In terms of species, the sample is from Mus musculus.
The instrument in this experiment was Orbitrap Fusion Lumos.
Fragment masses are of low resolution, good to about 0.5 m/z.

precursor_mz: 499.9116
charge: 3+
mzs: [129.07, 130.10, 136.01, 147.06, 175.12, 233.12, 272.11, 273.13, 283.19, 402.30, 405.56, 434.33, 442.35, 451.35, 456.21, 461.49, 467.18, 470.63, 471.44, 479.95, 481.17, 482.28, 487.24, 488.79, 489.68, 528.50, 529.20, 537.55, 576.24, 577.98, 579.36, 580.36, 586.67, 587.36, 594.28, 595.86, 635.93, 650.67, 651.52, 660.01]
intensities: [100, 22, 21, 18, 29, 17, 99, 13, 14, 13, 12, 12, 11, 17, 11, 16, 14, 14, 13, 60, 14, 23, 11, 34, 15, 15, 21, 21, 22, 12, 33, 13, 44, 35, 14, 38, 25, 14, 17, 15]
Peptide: VKVDGPRS(+79.97)PSYGR
Est. probability: 98%
Close rivals: nothing close
PTMs: phosphorylation on S8; Chemical formula: C61H101N20O22P; Calculated monoisotopic mass: 1496.7137 Da; Mass error: -0.5 ppm; Backbone bonds with an ion: 6 of 12; Taxon: Mus musculus; Measured neutral mass: 1496.713 Da; Residues the ladder does not order: V1-K2, G5-S8, S10-G12
Labelled peaks:
imm(Y) 136.01
y1 175.12
b4 442.35
y9-H3PO4²⁺ 479.95
y4 482.28
y5 579.36
y5 13C 580.36
y10²⁺ 586.67
y11²⁺ 635.93